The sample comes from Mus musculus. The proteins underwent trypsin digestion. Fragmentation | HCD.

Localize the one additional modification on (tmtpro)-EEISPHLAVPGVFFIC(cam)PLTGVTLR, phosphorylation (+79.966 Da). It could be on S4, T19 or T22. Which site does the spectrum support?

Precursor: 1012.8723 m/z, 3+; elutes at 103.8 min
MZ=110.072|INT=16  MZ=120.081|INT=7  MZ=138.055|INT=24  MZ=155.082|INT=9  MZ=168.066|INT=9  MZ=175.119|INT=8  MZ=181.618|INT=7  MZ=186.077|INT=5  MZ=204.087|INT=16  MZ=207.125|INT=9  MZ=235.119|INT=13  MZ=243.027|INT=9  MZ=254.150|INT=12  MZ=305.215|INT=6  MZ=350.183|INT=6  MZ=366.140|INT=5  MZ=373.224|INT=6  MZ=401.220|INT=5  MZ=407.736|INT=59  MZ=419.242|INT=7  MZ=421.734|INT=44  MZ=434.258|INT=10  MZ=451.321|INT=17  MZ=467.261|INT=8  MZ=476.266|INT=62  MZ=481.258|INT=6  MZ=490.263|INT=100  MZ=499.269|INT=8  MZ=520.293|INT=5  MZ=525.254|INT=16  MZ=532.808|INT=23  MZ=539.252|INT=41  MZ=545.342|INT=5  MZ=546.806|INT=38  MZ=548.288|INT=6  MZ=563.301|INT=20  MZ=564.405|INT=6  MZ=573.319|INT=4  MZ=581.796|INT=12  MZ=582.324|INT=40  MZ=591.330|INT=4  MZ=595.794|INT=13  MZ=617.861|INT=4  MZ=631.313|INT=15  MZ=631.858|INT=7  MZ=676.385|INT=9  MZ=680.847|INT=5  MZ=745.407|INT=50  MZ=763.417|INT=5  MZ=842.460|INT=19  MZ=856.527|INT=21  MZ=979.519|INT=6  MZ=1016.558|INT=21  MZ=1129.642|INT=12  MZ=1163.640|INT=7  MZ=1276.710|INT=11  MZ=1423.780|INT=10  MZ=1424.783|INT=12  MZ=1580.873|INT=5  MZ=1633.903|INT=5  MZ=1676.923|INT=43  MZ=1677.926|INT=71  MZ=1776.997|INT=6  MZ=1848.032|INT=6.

The modification sits at S4, so the peptide is (tmtpro)-EEIS(ph)PHLAVPGVFFIC(cam)PLTGVTLR. S4 accounts for b_6^2 at 539.252, y_9 at 1016.558 and y_15 at 1676.923, which T19 cannot do. Compatible with b_6^2 at 539.252, y_9 at 1016.558 and y_15 at 1676.923: S4. Not compatible: T22.

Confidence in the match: almost certain
Marked peaks: Imm-H (110.072), Imm-F (120.081), internal PG (155.082), y_1 (175.119), internal PH-CO (207.125), internal PH (235.119), internal VPG (254.150), tag ion (305.215), internal PGVF (401.220), internal PHLA (419.242), b_1 (434.258), b_6-H3PO4^2 (490.263), b_6^2 (539.252), y_5 (545.342), b_7-H3PO4^2 (546.806), internal PGVFF (548.288), b_2 (563.301), b_8-H3PO4^2 (582.324), b_7^2 (595.794), b_8^2 (631.313), b_9-H3PO4^2 (631.858), b_3 (676.385), b_9^2 (680.847), b_4-H3PO4 (745.407), b_5-H3PO4 (842.460), y_8 (856.527), b_6-H3PO4 (979.519), y_9 (1016.558), y_10 (1129.642), b_8-H3PO4 (1163.640), y_11 (1276.710), y_12 (1423.780), y_12 13C (1424.783), y_15 (1676.923), y_15 13C (1677.926)